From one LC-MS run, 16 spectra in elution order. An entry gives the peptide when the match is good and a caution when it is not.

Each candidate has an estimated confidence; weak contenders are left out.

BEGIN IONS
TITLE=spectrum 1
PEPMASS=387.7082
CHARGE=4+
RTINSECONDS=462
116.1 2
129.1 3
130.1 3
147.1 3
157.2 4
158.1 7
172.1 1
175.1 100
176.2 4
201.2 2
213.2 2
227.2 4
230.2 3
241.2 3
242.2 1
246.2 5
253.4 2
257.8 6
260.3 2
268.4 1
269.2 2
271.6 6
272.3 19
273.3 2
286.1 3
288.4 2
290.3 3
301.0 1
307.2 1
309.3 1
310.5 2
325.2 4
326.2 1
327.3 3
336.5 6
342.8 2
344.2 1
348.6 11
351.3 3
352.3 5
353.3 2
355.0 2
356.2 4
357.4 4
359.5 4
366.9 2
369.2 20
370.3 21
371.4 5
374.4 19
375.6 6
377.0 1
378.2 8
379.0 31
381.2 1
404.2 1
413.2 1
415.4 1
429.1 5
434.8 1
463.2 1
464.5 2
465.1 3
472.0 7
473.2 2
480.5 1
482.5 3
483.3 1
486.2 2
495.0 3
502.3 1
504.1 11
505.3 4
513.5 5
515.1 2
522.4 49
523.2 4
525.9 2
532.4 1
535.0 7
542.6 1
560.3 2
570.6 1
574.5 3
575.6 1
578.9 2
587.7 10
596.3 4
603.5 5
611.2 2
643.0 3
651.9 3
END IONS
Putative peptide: TKQAIKEEDMQVK
How sure: confident, 99%
Modifications: none
Theoretical neutral mass: 1546.8025 Da
Stretches of unproven order: T1-K2, Q3-I5, K6-D9
Ions assigned: 147.1 is y1; 230.2 is b2; 246.2 is y2; 348.6 is b9 3+; 374.4 is y3; 504.1 is y8 2+; 522.4 is b9 2+; 587.7 is b10 2+

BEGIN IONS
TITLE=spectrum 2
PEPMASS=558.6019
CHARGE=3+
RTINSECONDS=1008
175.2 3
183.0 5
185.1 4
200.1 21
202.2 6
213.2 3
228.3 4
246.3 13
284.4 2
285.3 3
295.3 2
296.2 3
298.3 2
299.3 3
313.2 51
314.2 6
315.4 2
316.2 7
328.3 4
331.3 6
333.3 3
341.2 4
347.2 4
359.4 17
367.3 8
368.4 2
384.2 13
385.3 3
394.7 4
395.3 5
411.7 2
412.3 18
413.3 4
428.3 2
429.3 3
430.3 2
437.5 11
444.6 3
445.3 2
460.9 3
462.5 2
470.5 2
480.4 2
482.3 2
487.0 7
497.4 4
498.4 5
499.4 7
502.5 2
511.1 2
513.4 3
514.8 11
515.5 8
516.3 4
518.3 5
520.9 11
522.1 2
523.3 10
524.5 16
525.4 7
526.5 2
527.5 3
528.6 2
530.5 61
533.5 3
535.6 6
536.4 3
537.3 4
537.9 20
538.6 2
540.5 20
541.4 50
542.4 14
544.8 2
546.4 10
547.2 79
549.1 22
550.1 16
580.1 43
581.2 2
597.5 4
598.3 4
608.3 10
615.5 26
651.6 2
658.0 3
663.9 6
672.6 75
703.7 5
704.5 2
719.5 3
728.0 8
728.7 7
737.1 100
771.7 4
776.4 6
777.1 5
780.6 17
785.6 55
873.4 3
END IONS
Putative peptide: NSENAVSVHQPYNSK
How sure: confident, 99%
Modifications: none
Theoretical neutral mass: 1672.7805 Da
Stretches of unproven order: S7-V8, H9-Q10, P11-K15
Ions assigned: 202.2 is b2; 313.2 is b3-H2O; 437.5 is y7 2+; 520.9 is y14 3+; 530.5 is y9 2+; 580.1 is y10 2+; 608.3 is y5; 615.5 is y11 2+; 672.6 is y12 2+; 737.1 is y13 2+; 780.6 is y14 2+; 873.4 is y7

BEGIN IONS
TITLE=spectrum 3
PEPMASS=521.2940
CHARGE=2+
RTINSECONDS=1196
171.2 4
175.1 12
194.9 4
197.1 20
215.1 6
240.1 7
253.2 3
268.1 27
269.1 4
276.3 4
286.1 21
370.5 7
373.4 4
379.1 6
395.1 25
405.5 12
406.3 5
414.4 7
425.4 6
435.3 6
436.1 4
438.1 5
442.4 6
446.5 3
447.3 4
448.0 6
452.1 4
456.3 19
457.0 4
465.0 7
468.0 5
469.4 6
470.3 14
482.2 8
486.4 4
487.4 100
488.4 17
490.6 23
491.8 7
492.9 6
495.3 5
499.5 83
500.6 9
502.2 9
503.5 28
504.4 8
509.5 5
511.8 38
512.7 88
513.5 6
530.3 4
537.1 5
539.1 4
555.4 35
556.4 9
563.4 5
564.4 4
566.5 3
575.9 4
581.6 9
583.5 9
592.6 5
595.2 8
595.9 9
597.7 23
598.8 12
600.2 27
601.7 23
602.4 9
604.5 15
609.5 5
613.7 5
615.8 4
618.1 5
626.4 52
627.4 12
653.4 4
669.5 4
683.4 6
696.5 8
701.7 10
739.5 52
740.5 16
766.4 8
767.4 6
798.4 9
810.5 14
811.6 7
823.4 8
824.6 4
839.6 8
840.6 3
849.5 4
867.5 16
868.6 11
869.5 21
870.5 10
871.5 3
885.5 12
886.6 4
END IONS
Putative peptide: [Acetyl]-ATALRPNTR
How sure: confident, 99%
Modifications: acetylation on the N-terminus
Theoretical neutral mass: 1040.5727 Da
Stretches of unproven order: A1-T2, L4-R5, P6-N7
Ions assigned: 175.1 is y1; 197.1 is b2-H2O; 215.1 is b2; 268.1 is b3-H2O; 276.3 is y2; 286.1 is b3; 487.4 is y4; 488.4 is y4 13C; 512.7 is parent-H2O 2+; 555.4 is b5; 556.4 is b5 13C; 739.5 is y6-NH3; 740.5 is y6-NH3 13C; 766.4 is b7; 810.5 is y7-NH3; 811.6 is y7-NH3 13C; 849.5 is b8-H2O; 867.5 is b8; 868.6 is b8 13C

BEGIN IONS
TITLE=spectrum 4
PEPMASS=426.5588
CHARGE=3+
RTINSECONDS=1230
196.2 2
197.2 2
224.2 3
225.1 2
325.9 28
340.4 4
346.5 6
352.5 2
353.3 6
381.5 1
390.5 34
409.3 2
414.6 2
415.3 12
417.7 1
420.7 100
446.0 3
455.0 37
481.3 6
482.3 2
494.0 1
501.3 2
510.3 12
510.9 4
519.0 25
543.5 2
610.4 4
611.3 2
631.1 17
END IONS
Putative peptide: QLQEEGYRVR
How sure: fairly confident, 90%
Modifications: none
Theoretical neutral mass: 1276.6524 Da
Stretches of unproven order: Q1-L2, G6-R10
Ions assigned: 224.2 is b2-H2O; 325.9 is y5 2+; 353.3 is b3-NH3; 390.5 is y6 2+; 420.7 is parent-H2O 3+; 455.0 is y7 2+; 481.3 is b4-H2O; 510.3 is y8-NH3 2+ or y8-H2O 2+; 519.0 is y8 2+

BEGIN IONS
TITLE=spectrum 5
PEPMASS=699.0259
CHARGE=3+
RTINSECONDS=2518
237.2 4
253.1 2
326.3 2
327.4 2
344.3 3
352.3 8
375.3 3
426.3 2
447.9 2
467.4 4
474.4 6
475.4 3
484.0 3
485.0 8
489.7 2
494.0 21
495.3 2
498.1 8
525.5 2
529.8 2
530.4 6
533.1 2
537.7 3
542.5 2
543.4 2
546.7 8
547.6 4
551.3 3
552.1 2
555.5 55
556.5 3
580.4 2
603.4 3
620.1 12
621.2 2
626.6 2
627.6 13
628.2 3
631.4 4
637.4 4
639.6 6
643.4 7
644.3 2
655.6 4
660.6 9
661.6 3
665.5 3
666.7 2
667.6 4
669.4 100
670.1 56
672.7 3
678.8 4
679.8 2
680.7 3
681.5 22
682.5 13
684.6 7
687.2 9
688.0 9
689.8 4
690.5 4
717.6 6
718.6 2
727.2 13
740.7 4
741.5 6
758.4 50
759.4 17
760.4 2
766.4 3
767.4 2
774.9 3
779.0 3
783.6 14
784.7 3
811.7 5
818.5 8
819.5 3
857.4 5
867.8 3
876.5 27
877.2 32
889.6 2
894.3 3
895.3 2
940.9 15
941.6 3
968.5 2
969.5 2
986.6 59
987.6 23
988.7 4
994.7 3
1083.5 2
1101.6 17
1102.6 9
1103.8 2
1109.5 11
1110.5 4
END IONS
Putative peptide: TNKWIDVHDPATNEVVTR
How sure: confident, 99%
Modifications: none
Theoretical neutral mass: 2094.0494 Da
Stretches of unproven order: T1-N2, T12-N13, V16-R18
Ions assigned: 344.3 is b3; 375.3 is y3; 474.4 is y4; 485.0 is y9-H2O 2+ or y13 3+; 494.0 is y9 2+; 530.4 is b4; 555.5 is b9 2+; 603.4 is y5; 620.1 is y11 2+; 627.6 is y16 3+; 643.4 is b5; 644.3 is b5 13C; 660.6 is y12-H2O 2+; 669.4 is y12 2+; 727.2 is y13 2+; 758.4 is b6; 759.4 is b6 13C; 783.6 is y14 2+; 818.5 is y7; 819.5 is y7 13C; 857.4 is b7; 876.5 is y15 2+; 889.6 is y8; 940.9 is y16 2+; 986.6 is y9; 987.6 is y9 13C; 1101.6 is y10; 1102.6 is y10 13C; 1109.5 is b9; 1110.5 is b9 13C

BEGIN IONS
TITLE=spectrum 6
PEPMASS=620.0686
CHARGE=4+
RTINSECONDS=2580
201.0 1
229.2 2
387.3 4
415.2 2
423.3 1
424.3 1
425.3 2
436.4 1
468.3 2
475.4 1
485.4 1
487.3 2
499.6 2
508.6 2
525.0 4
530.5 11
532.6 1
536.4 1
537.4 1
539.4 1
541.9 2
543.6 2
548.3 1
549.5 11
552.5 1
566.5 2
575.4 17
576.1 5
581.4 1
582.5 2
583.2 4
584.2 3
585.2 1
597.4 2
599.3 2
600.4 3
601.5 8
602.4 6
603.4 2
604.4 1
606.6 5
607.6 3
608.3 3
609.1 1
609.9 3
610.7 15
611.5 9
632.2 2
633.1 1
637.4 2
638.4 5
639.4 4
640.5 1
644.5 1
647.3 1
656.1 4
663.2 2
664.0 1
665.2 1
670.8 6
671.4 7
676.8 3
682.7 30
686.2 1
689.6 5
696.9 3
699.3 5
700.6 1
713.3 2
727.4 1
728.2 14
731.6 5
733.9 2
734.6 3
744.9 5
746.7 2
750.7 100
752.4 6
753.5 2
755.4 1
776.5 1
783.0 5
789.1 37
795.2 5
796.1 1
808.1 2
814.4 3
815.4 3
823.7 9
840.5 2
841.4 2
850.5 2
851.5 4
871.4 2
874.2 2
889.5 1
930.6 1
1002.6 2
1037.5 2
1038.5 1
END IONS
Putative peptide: IDGFGKITGPNEVTVSKADGSQEK
How sure: confident, 99%
Modifications: none
Theoretical neutral mass: 2476.2445 Da
Stretches of unproven order: G3-F4, G5-I7, P10-N11, E12-V13, T14-S21, Q22-K24
Ions assigned: 229.2 is b2; 530.5 is y15 3+; 549.5 is y16 3+; 575.4 is y11 2+; 682.7 is y20 3+; 689.6 is y13 2+; 750.7 is y22 3+; 789.1 is y23 3+; 795.2 is y15 2+; 823.7 is y16 2+; 874.2 is y17 2+; 1037.5 is b21 2+

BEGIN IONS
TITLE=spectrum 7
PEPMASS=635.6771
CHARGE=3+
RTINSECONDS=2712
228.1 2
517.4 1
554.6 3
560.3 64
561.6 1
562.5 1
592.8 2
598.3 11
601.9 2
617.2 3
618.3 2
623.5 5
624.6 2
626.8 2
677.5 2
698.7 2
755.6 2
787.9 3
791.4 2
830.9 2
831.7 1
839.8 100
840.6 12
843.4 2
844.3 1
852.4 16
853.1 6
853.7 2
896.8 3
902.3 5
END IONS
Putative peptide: INPANYSEKELEKITR
How sure: fairly confident, 90%
Modifications: none
Theoretical neutral mass: 1904.0003 Da
Stretches of unproven order: P3-A4, N5-Y6, S7-R16
Ions assigned: 228.1 is b2; 560.3 is y14 3+; 598.3 is y15 3+; 617.2 is y10 2+; 755.6 is y12 2+; 839.8 is y14 2+; 896.8 is y15 2+

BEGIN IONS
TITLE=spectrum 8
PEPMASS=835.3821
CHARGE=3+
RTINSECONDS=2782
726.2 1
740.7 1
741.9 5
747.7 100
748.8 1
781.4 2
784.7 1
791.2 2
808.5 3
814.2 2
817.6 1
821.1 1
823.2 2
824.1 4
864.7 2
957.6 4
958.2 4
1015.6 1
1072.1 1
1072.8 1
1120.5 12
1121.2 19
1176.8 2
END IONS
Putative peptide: YTPNDWM[Oxidation]TSNQGNYLASDRVR
How sure: fairly confident, 90%
Modifications: oxidation on M7
Theoretical neutral mass: 2503.1186 Da
Stretches of unproven order: P3-D5, M7-R21
Ions assigned: 747.7 is y19 3+; 781.4 is y20 3+; 864.7 is y15 2+; 957.6 is y16 2+; 1120.5 is y19 2+

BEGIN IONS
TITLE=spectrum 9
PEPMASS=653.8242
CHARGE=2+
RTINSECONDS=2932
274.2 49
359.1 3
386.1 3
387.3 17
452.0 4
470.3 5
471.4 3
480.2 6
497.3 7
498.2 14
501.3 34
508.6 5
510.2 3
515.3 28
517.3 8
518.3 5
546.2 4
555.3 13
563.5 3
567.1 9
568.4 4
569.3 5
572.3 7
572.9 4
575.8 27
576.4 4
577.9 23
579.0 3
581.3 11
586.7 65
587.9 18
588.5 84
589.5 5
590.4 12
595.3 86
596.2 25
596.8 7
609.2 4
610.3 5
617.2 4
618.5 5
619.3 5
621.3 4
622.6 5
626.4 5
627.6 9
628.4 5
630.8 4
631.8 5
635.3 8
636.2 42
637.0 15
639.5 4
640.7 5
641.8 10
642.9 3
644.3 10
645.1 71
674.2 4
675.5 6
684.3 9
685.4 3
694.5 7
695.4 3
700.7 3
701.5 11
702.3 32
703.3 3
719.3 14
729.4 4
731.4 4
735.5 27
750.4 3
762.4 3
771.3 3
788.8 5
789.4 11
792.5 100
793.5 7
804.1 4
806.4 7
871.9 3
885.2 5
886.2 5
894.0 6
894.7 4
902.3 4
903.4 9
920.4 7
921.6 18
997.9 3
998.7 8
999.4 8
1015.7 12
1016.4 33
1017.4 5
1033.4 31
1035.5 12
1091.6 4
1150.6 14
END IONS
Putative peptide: GVDNEGFSNIRV
How sure: confident, 99%
Modifications: none
Theoretical neutral mass: 1305.6313 Da
Stretches of unproven order: G1-V2
Ions assigned: 274.2 is y2; 387.3 is y3; 497.3 is b5-H2O; 498.2 is b5-NH3; 501.3 is y4; 515.3 is b5; 555.3 is b6-NH3; 572.3 is b6; 575.8 is y10 2+; 588.5 is y5; 589.5 is y5 13C; 595.3 is b11 2+; 645.1 is parent-H2O 2+; 702.3 is b7-NH3; 703.3 is b7-NH3 13C; 719.3 is b7; 735.5 is y6; 789.4 is b8-NH3; 792.5 is y7; 793.5 is y7 13C; 806.4 is b8; 902.3 is b9-H2O; 903.4 is b9-NH3; 920.4 is b9; 921.6 is y8; 1016.4 is b10-NH3; 1017.4 is b10-NH3 13C; 1033.4 is b10; 1035.5 is y9; 1150.6 is y10

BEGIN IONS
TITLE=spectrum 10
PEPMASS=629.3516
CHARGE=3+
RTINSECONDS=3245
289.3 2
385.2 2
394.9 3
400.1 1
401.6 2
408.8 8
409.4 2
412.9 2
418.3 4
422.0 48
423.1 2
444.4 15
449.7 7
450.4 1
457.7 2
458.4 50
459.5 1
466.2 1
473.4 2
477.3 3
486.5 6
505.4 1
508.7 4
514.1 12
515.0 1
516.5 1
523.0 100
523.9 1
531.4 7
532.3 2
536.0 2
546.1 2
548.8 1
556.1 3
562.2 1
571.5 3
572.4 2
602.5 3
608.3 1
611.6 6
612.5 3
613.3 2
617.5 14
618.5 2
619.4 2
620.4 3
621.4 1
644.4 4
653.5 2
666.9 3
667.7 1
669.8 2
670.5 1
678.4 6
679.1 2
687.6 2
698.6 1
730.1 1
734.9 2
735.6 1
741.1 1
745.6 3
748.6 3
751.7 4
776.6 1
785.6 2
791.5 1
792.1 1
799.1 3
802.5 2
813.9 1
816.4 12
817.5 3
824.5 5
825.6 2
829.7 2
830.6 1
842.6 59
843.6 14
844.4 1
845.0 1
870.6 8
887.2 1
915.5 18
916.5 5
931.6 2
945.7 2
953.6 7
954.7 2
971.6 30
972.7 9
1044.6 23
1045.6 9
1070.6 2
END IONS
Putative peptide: IDRPGNYVEPTIITGLK
How sure: confident, 99%
Modifications: none
Theoretical neutral mass: 1885.0309 Da
Stretches of unproven order: I1-D2, P4-N6, G15-L16
Ions assigned: 408.8 is b7 2+; 418.3 is y4; 422.0 is y8 2+; 458.4 is b8 2+; 486.5 is y9 2+; 514.1 is b9-H2O 2+ or b9-NH3 2+; 523.0 is b9 2+; 531.4 is y5; 532.3 is y5 13C; 571.5 is b10 2+; 617.5 is y11 2+; 644.4 is y6; 653.5 is b6; 678.4 is b12 2+; 745.6 is y7; 751.7 is y14 2+; 785.6 is b14 2+; 816.4 is b7; 817.5 is b7 13C; 829.7 is y15 2+; 842.6 is y8; 843.6 is y8 13C; 870.6 is b16 2+; 915.5 is b8; 916.5 is b8 13C; 953.6 is y9-H2O; 954.7 is y9-H2O 13C; 971.6 is y9; 972.7 is y9 13C; 1044.6 is b9; 1045.6 is b9 13C

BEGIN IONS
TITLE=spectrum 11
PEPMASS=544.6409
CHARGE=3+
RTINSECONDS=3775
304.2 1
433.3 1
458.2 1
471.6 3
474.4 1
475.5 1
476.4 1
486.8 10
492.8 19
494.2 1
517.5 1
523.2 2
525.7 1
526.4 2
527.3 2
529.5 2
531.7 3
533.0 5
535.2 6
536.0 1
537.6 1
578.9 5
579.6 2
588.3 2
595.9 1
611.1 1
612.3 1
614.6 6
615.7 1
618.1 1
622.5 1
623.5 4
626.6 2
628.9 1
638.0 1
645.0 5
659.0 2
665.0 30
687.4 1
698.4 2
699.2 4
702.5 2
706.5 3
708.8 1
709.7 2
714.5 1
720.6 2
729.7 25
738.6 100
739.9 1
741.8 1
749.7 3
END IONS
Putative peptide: GVM[Oxidation]TAVEVVVENLKK
How sure: fairly confident, 90%
Modifications: oxidation on M3
Theoretical neutral mass: 1630.8964 Da
Stretches of unproven order: G1-V2, T4-A5, V6-K15
Ions assigned: 486.8 is y13-H2O 3+; 578.9 is y10 2+; 665.0 is y12 2+; 729.7 is y13-H2O 2+; 738.6 is y13 2+

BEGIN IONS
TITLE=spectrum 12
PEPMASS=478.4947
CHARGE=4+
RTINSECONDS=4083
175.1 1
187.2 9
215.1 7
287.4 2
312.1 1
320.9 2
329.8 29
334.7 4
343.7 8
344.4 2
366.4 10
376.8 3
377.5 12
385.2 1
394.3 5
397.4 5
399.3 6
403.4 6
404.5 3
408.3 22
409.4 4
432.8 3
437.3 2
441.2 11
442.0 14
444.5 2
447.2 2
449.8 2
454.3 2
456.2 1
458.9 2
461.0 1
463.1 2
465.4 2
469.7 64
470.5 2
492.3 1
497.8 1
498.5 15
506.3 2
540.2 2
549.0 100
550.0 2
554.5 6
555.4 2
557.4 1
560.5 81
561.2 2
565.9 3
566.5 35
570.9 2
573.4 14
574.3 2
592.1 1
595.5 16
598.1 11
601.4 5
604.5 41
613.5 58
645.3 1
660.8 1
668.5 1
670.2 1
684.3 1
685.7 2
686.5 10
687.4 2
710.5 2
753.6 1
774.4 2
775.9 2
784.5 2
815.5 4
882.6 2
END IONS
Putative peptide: TLKDDLETIEGMKFDR
How sure: confident, 99%
Modifications: none
Theoretical neutral mass: 1909.9455 Da
Stretches of unproven order: T1-L2, K3-D5, G11-K13, F14-R16
Ions assigned: 187.2 is a2; 215.1 is b2; 366.4 is y9 3+; 377.5 is y6 2+; 408.3 is b7 2+; 437.3 is y3; 441.2 is b4-NH3 or y11-H2O 3+; 442.0 is y7 2+; 458.9 is b8 2+; 498.5 is y8 2+; 549.0 is y9 2+; 566.5 is y14 3+; 573.4 is b5; 574.3 is b5 13C; 613.5 is y10 2+; 686.5 is b6; 687.4 is b6 13C; 815.5 is b7

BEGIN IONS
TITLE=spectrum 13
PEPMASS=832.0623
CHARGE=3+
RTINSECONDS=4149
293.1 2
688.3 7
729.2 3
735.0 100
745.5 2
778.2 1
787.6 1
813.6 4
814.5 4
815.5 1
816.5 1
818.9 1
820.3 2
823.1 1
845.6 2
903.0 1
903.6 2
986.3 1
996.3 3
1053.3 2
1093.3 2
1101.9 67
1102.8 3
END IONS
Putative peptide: YEPNWDSLDSRPLPAWYDAAK
How sure: fairly confident, 90%
Modifications: none
Theoretical neutral mass: 2493.1601 Da
Stretches of unproven order: Y1-E2, P3-N4, W5-D9, S10-K21
Ions assigned: 293.1 is b2; 688.3 is y12 2+; 735.0 is y19 3+; 996.3 is y17 2+; 1101.9 is y19 2+

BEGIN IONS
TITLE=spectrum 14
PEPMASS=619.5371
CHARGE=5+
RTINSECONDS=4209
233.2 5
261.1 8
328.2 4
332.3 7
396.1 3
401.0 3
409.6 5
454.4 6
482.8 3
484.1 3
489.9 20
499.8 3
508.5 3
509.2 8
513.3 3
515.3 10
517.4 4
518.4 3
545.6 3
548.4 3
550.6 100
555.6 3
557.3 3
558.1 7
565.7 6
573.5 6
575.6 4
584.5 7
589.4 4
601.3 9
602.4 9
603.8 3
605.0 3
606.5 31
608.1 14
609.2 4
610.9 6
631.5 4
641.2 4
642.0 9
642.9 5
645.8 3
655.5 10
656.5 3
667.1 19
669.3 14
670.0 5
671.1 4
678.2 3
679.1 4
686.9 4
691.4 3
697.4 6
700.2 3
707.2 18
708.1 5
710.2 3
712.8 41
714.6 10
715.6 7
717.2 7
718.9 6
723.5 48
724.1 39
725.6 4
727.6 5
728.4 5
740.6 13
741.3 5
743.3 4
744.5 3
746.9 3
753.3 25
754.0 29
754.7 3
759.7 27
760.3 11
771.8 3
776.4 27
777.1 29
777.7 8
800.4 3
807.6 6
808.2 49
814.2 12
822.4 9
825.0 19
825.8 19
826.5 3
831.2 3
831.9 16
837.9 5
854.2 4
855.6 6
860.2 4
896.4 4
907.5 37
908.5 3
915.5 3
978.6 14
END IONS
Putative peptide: TKPSVAAYGTLDKLPPYEKFQEILAEGK
How sure: confident, 99%
Modifications: none
Theoretical neutral mass: 3092.6434 Da
Stretches of unproven order: T1-V5, Y8-G9, T10-L11, D12-K13, P16-E22, L24-K28
Ions assigned: 513.3 is b5; 515.3 is b15 3+; 517.4 is y5; 550.6 is y14 3+; 584.5 is b6; 655.5 is b7; 656.5 is b7 13C; 667.1 is b13 2+; 669.3 is y17 3+; 714.6 is b14-H2O 2+; 723.5 is b14 2+; 740.6 is y19 3+; 759.7 is y20 3+ or y7; 776.4 is y13 2+; 822.4 is b22 3+; 825.0 is y14 2+

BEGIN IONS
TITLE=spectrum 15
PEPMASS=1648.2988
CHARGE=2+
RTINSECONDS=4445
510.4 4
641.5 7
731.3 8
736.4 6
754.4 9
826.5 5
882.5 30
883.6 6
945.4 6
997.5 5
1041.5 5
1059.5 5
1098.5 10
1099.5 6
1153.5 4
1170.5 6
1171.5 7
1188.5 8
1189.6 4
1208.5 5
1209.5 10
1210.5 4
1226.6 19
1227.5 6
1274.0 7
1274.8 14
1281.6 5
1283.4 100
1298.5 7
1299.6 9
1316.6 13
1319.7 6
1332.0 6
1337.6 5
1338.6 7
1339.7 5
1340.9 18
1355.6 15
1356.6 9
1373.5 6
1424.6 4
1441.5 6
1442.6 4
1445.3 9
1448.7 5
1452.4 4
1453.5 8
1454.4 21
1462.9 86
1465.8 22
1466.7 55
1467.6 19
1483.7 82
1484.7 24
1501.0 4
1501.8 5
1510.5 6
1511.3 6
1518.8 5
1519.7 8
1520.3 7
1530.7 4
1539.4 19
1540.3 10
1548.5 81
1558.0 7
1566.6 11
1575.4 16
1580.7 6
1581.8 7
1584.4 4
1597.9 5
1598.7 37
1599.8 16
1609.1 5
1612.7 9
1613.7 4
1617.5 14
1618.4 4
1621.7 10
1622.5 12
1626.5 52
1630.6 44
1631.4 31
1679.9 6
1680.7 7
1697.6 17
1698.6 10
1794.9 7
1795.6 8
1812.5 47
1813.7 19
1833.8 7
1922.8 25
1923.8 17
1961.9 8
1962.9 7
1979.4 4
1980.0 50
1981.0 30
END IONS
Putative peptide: TVGNPFDLTNEQGPQVDQEQTDKIMSYIK
How sure: confident, 99%
Modifications: none
Theoretical neutral mass: 3294.5714 Da
Stretches of unproven order: P5-F6, L8-T9, P14-D17, Q18-E19, S26-I28
Ions assigned: 510.4 is y4; 641.5 is y5; 731.3 is b7; 736.4 is y6-H2O; 754.4 is y6; 826.5 is b8-H2O; 882.5 is y7; 883.6 is y7 13C; 945.4 is b9; 997.5 is y8; 1041.5 is b10-H2O; 1059.5 is b10; 1098.5 is y9; 1099.5 is y9 13C; 1170.5 is b11-H2O; 1171.5 is b11-NH3; 1188.5 is b11; 1189.6 is b11 13C; 1208.5 is y10-H2O; 1209.5 is y10-NH3; 1210.5 is y10-NH3 13C; 1226.6 is y10; 1227.5 is y10 13C; 1283.4 is y22 2+; 1298.5 is b12-H2O; 1299.6 is b12-NH3; 1316.6 is b12; 1337.6 is y11-H2O; 1338.6 is y11-NH3; 1339.7 is y11-NH3 13C; 1340.9 is y23 2+; 1355.6 is y11 or b13-H2O; 1373.5 is b13; 1453.5 is b14-NH3 or y25-H2O 2+; 1462.9 is y25 2+; 1465.8 is y12-H2O; 1466.7 is y12-NH3; 1467.6 is y12-NH3 13C; 1483.7 is y12; 1484.7 is y12 13C; 1519.7 is y26 2+; 1539.4 is y27-H2O 2+; 1548.5 is y27 2+; 1575.4 is b28 2+; 1597.9 is y28 2+; 1598.7 is y13 or b15; 1697.6 is y14 or b16; 1794.9 is b17-H2O; 1812.5 is b17; 1813.7 is b17 13C; 1922.8 is y16; 1961.9 is y17-H2O; 1980.0 is y17; 1981.0 is y17 13C

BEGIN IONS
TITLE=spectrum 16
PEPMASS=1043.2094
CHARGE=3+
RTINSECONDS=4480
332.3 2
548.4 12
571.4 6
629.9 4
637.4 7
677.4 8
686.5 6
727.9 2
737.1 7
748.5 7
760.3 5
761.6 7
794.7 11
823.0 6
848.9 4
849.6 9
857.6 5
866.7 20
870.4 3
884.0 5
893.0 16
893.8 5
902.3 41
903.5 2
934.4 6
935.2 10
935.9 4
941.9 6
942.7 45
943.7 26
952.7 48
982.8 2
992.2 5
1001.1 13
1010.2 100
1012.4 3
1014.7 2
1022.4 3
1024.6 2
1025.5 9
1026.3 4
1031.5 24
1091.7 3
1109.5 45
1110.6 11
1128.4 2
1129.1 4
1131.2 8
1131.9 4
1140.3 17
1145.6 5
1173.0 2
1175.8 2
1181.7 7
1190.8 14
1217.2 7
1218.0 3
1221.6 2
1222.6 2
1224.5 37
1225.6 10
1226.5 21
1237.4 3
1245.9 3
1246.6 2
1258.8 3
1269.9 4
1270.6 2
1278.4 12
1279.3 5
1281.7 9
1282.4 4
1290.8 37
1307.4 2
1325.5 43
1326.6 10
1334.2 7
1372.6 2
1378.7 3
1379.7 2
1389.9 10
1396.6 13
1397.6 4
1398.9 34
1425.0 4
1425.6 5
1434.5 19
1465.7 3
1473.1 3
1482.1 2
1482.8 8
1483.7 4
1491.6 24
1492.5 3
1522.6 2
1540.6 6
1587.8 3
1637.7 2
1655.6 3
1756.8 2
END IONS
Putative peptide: GGRPGLVPQIAVLITDGSATDPYTAESEANK
How sure: tentative, 45%
Alternative assignments: GGRPGLVPQIAVLLTDGSATDPYTAESEANK - tentative, 45%
I/L variants: identical fragment masses.
Ions assigned (best match): 332.3 is y3; 548.4 is y5; 629.9 is b13 2+; 637.4 is b7; 677.4 is y6 or b14-H2O 2+; 686.5 is b14 2+; 737.1 is b15 2+; 794.7 is b16 2+; 823.0 is b17 2+; 866.7 is b18 2+; 893.0 is b19-H2O 2+; 902.3 is b19 2+; 935.2 is y18 2+; 952.7 is b20 2+; 1001.1 is b21-H2O 2+; 1010.2 is b21 2+; 1012.4 is y9; 1109.5 is y10; 1110.6 is y10 13C; 1140.3 is b23 2+; 1145.6 is b12; 1190.8 is b24 2+; 1224.5 is y11; 1225.6 is y11 13C; 1226.5 is b25 2+; 1258.8 is b13; 1281.7 is b26-H2O 2+; 1290.8 is b26 2+; 1325.5 is y12; 1326.6 is y12 13C; 1334.2 is b27 2+; 1389.9 is b28-H2O 2+; 1396.6 is y13; 1397.6 is y13 13C; 1398.9 is b28 2+; 1434.5 is b29 2+; 1465.7 is y14-H2O; 1491.6 is b30 2+; 1522.6 is y15-H2O; 1540.6 is y15; 1587.8 is b16; 1637.7 is y16-H2O; 1655.6 is y16; 1756.8 is y17

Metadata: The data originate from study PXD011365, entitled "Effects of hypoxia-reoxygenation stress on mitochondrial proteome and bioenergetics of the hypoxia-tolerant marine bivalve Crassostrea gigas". Sample source (organism): Magallana gigas. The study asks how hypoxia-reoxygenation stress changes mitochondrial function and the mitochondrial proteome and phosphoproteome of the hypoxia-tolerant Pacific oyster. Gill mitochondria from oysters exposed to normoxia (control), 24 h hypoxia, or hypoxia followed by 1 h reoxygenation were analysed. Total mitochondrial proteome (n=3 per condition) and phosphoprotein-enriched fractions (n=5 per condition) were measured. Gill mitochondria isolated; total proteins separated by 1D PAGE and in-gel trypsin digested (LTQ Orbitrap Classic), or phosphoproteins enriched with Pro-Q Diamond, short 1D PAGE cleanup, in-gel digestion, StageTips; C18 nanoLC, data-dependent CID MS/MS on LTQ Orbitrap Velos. Sample conditions: material: gill mitochondria. For digestion, trypsin was used. Peptide fragmentation: CID. Fragments were measured at unit resolution, so match them within 0.5 m/z.